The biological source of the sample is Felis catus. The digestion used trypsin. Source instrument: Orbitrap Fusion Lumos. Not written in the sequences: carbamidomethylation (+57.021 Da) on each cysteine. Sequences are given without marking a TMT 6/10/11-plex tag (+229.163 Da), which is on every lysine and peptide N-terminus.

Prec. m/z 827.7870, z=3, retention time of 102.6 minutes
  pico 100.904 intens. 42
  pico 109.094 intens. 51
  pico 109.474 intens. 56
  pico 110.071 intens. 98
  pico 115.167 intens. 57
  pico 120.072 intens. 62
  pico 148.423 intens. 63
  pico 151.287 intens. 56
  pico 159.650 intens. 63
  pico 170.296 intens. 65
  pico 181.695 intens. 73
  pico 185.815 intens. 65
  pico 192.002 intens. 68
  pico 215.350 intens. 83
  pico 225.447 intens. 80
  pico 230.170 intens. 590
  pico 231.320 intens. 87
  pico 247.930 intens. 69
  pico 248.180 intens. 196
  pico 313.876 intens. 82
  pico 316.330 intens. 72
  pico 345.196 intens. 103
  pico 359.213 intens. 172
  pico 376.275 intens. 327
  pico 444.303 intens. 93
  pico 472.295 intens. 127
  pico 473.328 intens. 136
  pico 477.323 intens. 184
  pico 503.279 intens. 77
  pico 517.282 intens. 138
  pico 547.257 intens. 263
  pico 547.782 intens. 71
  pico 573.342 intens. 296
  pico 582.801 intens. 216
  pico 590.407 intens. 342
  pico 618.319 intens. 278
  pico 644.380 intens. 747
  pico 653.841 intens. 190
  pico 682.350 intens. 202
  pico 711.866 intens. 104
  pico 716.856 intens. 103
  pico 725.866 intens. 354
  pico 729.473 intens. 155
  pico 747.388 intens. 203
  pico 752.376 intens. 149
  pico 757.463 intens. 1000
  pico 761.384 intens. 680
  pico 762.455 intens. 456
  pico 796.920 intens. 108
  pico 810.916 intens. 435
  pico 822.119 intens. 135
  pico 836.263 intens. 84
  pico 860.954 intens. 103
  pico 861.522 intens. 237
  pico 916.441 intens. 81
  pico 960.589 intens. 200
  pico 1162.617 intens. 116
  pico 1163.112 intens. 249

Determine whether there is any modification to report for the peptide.
No, there is none to report.

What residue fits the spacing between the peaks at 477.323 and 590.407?
Here the gap is 113.084, a match for leucine or isoleucine (L/I) with its residue mass of 113.084.

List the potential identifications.
DSDKEMAAGSAVVGDITK 99%

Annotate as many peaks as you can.
230.17 = cleaved tag, 345.20 = b1, 376.28 = y1, 477.32 = y2, 517.28 = b5++, 547.26 = b3, 582.80 = b6++, 590.41 = y3, 618.32 = b7++, 653.84 = b8++, 682.35 = b9++, 716.86 = b10-H2O++, 725.87 = b10++, 752.38 = b11-H2O++, 761.38 = b11++, 762.46 = y5, 810.92 = b12++, 822.12 = precursor-NH3+++, 861.52 = y6, 960.59 = y7

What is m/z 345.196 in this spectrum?
That peak, m/z 345.196, is b1: the first residue (D), charge 1+.